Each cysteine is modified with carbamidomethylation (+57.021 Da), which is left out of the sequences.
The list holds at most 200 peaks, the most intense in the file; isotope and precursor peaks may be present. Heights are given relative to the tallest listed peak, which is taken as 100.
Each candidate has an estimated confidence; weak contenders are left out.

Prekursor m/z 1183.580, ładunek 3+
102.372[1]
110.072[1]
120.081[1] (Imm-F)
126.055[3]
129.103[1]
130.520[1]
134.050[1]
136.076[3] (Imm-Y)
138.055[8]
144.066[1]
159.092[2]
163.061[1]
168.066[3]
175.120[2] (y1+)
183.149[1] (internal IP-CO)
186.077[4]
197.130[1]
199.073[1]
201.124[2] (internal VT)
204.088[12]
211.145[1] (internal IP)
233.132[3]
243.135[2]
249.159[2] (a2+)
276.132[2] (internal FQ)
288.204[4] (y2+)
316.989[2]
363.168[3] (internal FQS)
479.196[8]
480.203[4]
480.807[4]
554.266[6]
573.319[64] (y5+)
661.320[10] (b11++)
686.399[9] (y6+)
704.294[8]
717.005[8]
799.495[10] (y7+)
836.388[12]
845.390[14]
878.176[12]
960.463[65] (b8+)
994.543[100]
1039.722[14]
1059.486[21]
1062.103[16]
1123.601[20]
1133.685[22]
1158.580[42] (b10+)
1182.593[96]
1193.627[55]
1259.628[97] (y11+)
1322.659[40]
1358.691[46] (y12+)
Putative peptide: YLDDPDKIPTYYVFQSNMVTDEDLLPGMLR (90%)
Modifications: none; Formula: C160H242N36O51S2; Matched intensity: 42%; Cleavages seen: 10 of 29; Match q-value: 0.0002; Protein: Cytochrome c oxidase polypeptide II (BN1205_094550, A0A0F7V9B5); Position in protein: 67-96; Residues the ladder does not order: Y1-I8, P9-T10, Y12-M18, T20-D23, P26-M28

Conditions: Species in the dataset: Homo sapiens and Toxoplasma gondii RH. Digestion was done with trypsin. Data were collected on Q Exactive HF.